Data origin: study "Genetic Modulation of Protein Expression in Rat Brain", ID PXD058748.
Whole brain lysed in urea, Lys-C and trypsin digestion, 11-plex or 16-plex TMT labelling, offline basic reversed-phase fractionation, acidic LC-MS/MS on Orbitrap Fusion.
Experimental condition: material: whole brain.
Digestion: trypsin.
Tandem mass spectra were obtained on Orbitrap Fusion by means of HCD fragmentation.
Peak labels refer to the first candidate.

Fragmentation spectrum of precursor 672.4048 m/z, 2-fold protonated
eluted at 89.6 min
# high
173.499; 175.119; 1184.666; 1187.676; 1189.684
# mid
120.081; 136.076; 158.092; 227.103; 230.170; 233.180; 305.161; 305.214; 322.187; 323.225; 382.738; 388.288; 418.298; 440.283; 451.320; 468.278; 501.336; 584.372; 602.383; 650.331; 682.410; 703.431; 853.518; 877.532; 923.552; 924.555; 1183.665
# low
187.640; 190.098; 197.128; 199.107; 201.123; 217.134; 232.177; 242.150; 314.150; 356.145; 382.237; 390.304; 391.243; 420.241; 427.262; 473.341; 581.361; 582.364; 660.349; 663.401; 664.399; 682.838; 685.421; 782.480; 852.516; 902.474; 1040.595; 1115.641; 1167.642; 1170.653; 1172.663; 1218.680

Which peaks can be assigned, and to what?
y1 +R	175.12
y2 +F	322.19
b1 +(+304.21)-Y	468.28
b2 +L	581.36
b3 +T	682.41
b5 +VA	852.52
b6 +A	923.55
y1-NH3	158.09
y2-NH3	305.16
b3-H2O	664.40
a1	440.28
precursor-H2O(2+)	663.40
int(VAA)	242.15
F immonium	120.08
Y immonium	136.08
tag ion	305.21

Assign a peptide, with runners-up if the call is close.
1) (+304.21)-YLTVAAVFR, probability 0.99

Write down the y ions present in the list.
y1 and y2.

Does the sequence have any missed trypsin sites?
The peptide contains none.

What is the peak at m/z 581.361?
The ion b2 accounts for m/z 581.361: the first 2 residues (YL), charge 1+.